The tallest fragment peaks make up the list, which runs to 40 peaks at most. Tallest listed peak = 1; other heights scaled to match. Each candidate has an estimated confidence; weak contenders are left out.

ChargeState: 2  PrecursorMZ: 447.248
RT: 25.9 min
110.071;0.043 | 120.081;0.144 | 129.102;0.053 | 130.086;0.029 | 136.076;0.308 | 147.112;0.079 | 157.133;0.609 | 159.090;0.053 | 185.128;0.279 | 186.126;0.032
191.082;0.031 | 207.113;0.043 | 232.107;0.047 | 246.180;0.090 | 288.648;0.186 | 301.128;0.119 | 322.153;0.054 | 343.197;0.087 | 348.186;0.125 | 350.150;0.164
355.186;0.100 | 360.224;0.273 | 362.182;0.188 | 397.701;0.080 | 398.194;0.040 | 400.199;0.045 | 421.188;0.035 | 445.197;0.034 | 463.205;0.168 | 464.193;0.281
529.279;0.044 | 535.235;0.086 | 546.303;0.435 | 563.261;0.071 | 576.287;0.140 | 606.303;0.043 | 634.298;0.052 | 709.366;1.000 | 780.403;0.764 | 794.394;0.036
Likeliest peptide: LAYWNVK
ID confidence: firm, 99%
Chemical formula: C44H64N10O10
Matched intensity: 77%
Bond coverage: 6 of 6
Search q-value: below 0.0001
Precursor neutral mass: 892.481 Da
What each peak is: 147.112 y1, 246.180 y2, 360.224 y3, 546.303 y4, 709.366 y5, 355.186 y5++, 780.403 y6, 185.128 b2, 129.102 y1-H2O, 130.086 y1-NH3, 343.197 y3-NH3, 529.279 y4-NH3, 157.133 a2, 301.128 int(WN), 322.153 int(YW-CO), 350.150 int(YW), 400.199 int(WNV), 421.188 int(AYW), 464.193 int(YWN), 563.261 int(YWNV), 136.076 imm(Y), 159.090 imm(W)

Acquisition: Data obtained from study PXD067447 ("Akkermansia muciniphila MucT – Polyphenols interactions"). The specimen is from Akkermansia muciniphila ATCC BAA-835. Proteolytic enzyme: trypsin. Acquisition details: instrument Orbitrap Exploris 480, fragmentation HCD.